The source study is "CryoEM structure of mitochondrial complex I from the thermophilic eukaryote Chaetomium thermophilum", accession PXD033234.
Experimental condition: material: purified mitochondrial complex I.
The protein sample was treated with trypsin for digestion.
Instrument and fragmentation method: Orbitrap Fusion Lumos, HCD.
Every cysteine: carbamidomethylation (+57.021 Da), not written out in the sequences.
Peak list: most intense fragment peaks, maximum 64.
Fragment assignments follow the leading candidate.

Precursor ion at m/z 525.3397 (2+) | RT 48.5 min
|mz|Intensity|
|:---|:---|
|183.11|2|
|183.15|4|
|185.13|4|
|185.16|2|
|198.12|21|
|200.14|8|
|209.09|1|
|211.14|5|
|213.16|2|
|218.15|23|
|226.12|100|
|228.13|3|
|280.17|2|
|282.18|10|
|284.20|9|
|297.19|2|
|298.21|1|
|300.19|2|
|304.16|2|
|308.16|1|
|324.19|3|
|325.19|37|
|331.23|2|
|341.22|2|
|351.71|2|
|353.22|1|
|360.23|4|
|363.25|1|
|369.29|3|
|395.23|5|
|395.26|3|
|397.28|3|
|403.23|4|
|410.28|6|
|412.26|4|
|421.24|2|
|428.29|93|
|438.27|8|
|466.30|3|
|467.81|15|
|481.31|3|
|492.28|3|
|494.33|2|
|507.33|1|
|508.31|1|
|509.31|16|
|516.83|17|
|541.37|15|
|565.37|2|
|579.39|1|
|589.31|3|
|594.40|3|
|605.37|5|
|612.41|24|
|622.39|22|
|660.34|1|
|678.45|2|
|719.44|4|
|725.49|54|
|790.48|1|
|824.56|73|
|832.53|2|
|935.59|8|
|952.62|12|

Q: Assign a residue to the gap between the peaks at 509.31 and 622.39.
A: Observed difference: 113.08. Matching residue: leucine or isoleucine (L/I). Residue mass: 113.08.

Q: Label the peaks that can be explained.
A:
b2: 226.12
y4: 428.29
y8: 824.56
y7: 725.49
b3: 325.19
y6: 612.41
y2: 218.15
b6: 622.39
a2: 198.12
parent-NH3^2: 516.83
b5: 509.31
y5: 541.37
y9: 952.62
internal AIP: 282.18
internal VLA: 284.20
y2-H2O: 200.14
y9-NH3: 935.59
b4: 438.27
y4-H2O: 410.28
b6-NH3: 605.37
internal IP: 211.14
internal IP-CO: 183.15
internal LA: 185.13
b7: 719.44
internal QVLA: 412.26
internal LAIP: 395.26
a5: 481.31
internal VLAI: 397.28
internal QV: 228.13
b5-NH3: 492.28
a6: 594.40
b8: 832.53
y3: 331.23
a3: 297.19
internal VL: 213.16
b4-NH3: 421.24
internal QVL: 341.22
internal VL-CO: 185.16
y7^2: 363.25
internal LAI: 298.21
b3-NH3: 308.16
b2-NH3: 209.09

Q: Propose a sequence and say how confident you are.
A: PQVLAIPIAK, 0.99

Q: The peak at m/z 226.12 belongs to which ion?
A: At m/z 226.12: b2, corresponding to the first 2 residues (PQ), charge 1+.

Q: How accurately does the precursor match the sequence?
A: Calc. m/z 525.3395, error +0.4 ppm.